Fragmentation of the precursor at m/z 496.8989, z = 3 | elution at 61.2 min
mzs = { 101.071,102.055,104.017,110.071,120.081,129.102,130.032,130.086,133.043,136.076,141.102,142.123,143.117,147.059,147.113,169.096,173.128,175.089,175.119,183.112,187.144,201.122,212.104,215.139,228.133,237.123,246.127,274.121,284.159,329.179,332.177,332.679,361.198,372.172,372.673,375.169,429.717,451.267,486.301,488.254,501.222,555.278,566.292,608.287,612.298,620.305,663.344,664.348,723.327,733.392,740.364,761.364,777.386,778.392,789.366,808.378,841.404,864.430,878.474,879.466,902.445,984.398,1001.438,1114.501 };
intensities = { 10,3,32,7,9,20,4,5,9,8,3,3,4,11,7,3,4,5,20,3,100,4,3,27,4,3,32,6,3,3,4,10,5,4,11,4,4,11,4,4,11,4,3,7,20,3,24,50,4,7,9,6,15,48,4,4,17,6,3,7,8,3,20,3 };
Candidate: C(+71.04)VTLC(+57.02)TQGGHWR - 0.70
Precursor neutral mass: 1487.675 Da
Marked peaks: 101.071 [immonium Q], 110.071 [immonium H], 133.043 [immonium C(cam)], 147.059 [a1], 175.119 [y1], 246.127 [a2], 274.121 [b2], 361.198 [y2], 375.169 [b3], 488.254 [b4], 501.222 [y8++], 555.278 [y4], 608.287 [y10++], 612.298 [y5], 723.327 [y6-NH3], 740.364 [y6], 841.404 [y7], 984.398 [y8-NH3], 1001.438 [y8]

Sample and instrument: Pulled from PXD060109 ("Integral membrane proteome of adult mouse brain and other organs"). Source species: Mus musculus. Protease: trypsin.